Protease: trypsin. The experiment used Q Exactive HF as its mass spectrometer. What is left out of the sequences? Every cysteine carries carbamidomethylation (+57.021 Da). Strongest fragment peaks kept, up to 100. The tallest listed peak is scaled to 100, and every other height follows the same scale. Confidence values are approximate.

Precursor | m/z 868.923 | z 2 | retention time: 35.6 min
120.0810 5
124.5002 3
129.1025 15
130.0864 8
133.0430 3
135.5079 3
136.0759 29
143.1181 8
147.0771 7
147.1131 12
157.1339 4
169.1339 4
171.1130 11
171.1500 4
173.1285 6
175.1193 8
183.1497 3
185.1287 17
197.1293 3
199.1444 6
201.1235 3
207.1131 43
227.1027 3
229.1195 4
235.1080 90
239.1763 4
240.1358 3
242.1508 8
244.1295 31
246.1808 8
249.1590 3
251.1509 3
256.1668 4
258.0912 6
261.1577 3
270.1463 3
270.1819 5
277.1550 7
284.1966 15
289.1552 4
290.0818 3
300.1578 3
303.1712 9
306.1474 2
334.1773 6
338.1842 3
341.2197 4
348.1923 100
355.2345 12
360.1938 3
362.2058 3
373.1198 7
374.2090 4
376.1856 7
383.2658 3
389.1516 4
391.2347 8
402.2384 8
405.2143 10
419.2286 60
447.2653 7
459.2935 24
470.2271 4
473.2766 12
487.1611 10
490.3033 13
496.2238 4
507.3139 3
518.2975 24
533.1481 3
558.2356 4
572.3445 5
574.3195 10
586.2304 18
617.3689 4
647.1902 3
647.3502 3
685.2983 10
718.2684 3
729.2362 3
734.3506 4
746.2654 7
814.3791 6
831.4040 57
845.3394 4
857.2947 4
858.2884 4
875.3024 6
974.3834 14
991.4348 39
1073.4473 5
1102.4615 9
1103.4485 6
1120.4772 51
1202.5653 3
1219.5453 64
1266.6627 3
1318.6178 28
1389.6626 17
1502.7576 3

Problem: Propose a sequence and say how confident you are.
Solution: {"AYLAVVECPCDNVVK": "almost certain"}

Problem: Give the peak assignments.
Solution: 147.1131 -> y(1)+; 246.1808 -> y(2)+; 459.2935 -> y(4)+; 574.3195 -> y(5)+; 734.3506 -> y(6)+; 831.4040 -> y(7)+; 991.4348 -> y(8)+; 496.2238 -> y(8)++; 1120.4772 -> y(9)+; 1219.5453 -> y(10)+; 1318.6178 -> y(11)+; 1389.6626 -> y(12)+; 235.1080 -> b(2)+; 348.1923 -> b(3)+; 419.2286 -> b(4)+; 518.2975 -> b(5)+; 617.3689 -> b(6)+; 129.1025 -> y(1)-H2O+; 130.0864 -> y(1)-NH3+; 814.3791 -> y(7)-NH3+; 1102.4615 -> y(9)-H2O+; 1103.4485 -> y(9)-NH3+; 207.1131 -> a(2)+; 391.2347 -> a(4)+; 490.3033 -> a(5)+; 143.1181 -> AV-CO internal; 157.1339 -> LA-CO internal; 171.1130 -> AV internal; 171.1500 -> VV-CO internal; 185.1287 -> LA internal; 199.1444 -> VV internal; 201.1235 -> VE-CO internal; 229.1195 -> VE internal; 249.1590 -> YL-CO internal; 258.0912 -> CP internal; 270.1819 -> AVV internal; 277.1550 -> YL internal; 284.1966 -> LAV internal; 290.0818 -> EC internal; 373.1198 -> PCD internal; 383.2658 -> LAVV internal; 389.1516 -> VEC internal; 487.1611 -> PCDN internal; 533.1481 -> CPCD internal; 586.2304 -> PCDNV internal; 685.2983 -> PCDNVV internal; 133.0430 -> Imm-C(cam); 136.0759 -> Imm-Y

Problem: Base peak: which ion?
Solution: m/z 348.1923 is due to b(3)+, that is, the first 3 residues (AYL), charge 1+.

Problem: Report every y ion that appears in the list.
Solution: y1, y2, y4, y5, y6, y7, y8, y9, y10, y11 and y12.

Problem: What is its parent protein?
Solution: Apolipophorins (Q9U943, Locusta migratoria), residues 541 to 555.